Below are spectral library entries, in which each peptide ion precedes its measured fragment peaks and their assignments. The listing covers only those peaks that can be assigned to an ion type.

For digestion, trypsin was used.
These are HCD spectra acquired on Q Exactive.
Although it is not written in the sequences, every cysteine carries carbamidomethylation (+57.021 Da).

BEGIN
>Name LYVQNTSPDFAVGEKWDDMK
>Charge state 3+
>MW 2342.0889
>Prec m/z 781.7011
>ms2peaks
228.135 / 233 internal AVG
249.160 / 999 a2
277.156 / 797 b2
278.155 / 563 y2
342.179 / 98 internal VQN
360.155 / 118 internal PDF
376.223 / 121 b3
393.182 / 105 y3
431.195 / 185 internal PDFA
447.192 / 112 internal SPDF
530.263 / 99 internal PDFAV
694.290 / 156 y5
769.357 / 223 y13²⁺
769.855 / 240 y13²⁺+i
812.872 / 188 y14²⁺
822.381 / 129 y6
1008.450 / 518 y8
1107.531 / 270 y9
1178.552 / 175 y10
1325.620 / 148 y11
1537.700 / 353 y13
END
How sure: very strong, 99%

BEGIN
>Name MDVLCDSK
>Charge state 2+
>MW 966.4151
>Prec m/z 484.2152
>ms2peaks
72.081 / 290 imm V
84.081 / 49 imm K-NH3
86.096 / 117 imm L/I
104.053 / 999 imm M
129.102 / 78 y1-H2O
133.043 / 31 imm C(cam)
147.113 / 55 y1
185.165 / 46 internal VL-CO
187.108 / 53 internal DV-CO
213.160 / 31 internal VL
215.103 / 54 internal DV
216.134 / 34 y2-H2O
219.080 / 244 a2
234.145 / 295 y2
247.075 / 589 b2
274.122 / 25 internal LC
276.065 / 71 internal CD
318.149 / 22 a3
328.187 / 25 internal DVL
331.163 / 17 y3-H2O
346.143 / 118 b3
349.170 / 97 y3
363.096 / 53 internal CDS
373.191 / 25 internal VLC
389.148 / 53 internal LCD
488.216 / 22 internal DVLC
491.191 / 29 y4-H2O
492.179 / 15 y4-NH3
509.203 / 320 y4
604.277 / 25 y5-H2O
622.287 / 285 y5
721.355 / 223 y6
836.383 / 169 y7
END
How sure: very strong, 99%